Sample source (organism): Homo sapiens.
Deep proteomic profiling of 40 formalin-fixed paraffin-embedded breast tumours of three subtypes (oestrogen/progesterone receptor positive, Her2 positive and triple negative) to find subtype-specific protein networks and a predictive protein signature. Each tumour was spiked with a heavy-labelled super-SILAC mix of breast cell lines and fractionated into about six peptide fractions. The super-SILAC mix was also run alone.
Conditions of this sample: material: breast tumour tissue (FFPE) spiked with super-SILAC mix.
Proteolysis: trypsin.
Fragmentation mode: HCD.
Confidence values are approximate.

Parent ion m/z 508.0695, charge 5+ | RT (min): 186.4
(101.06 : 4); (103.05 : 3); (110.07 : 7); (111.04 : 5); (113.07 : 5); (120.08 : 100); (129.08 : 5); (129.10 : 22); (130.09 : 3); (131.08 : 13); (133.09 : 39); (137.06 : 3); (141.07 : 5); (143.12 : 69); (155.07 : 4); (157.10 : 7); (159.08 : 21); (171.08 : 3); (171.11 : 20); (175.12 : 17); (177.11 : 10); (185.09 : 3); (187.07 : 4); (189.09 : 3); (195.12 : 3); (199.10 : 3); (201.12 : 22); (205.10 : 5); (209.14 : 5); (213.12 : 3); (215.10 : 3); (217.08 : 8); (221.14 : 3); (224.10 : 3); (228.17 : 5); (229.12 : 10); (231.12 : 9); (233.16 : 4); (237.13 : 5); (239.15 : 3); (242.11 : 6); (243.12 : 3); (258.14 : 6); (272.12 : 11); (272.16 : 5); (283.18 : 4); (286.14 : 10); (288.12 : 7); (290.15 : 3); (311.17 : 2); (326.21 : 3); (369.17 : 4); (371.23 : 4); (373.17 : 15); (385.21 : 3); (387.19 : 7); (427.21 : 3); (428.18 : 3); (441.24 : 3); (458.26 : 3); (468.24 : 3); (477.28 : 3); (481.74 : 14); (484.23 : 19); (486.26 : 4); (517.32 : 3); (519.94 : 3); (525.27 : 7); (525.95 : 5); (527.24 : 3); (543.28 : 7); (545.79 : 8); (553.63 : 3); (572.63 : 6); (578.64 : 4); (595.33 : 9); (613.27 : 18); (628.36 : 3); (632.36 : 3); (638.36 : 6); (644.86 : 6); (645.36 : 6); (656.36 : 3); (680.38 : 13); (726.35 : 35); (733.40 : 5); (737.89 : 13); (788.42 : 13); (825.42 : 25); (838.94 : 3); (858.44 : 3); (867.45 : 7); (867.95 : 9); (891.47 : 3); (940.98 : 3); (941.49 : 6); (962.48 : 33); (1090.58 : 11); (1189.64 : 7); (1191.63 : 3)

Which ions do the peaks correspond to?
110.07: imm(H); 120.08: imm(F); 129.10: int GV-CO; 131.08: int TG-CO; 141.07: int TG-H2O; 143.12: a2+; 157.10: int GV; 159.08: int TG; 171.11: b2+; 175.12: y1+; 187.07: int DA; 189.09: int TD-CO; 201.12: int DL-CO; 205.10: y5+++; 209.14: int HV-CO; 215.10: int VD; 217.08: int TD; 228.17: int VK; 229.12: int DL; 237.13: int HV; 258.14: int TGV; 272.12: int GVD; 272.16: b3+; 286.14: int DAV; 288.12: int TDA; 290.15: y2+; 311.17: b4-H2O+; 371.23: int ITGV; 373.17: int TGVD; 385.21: int GVDL; 387.19: int TDAV; 427.21: y3+; 481.74: y8++; 484.23: y4+; 525.27: b6-H2O+; 525.95: y14+++; 543.28: b6+; 545.79: y9++; 578.64: y16+++; 595.33: y10++; 613.27: y5+; 638.36: b7-H2O+; 644.86: y11++; 656.36: b7+; 680.38: y12++; 726.35: y6+; 737.89: y13++; 788.42: y14++; 825.42: y7+; 838.94: y15++; 858.44: y16-H2O++; 867.45: y16++; 867.95: y16++ isotope; 940.98: y17++; 962.48: y8+; 1090.58: y9+; 1189.64: y10+

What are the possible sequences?
GITGVDLFGTTDAVVKHVLEGHDR (0.99)

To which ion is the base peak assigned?
It is imm(F) at m/z 120.08: the immonium ion of phenylalanine.

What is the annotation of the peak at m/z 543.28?
For m/z 543.28, the assignment is b6+: the first 6 residues (GITGVD), charge 1+.

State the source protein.
Coatomer subunit alpha (COPA, P53621), residues 183 to 206.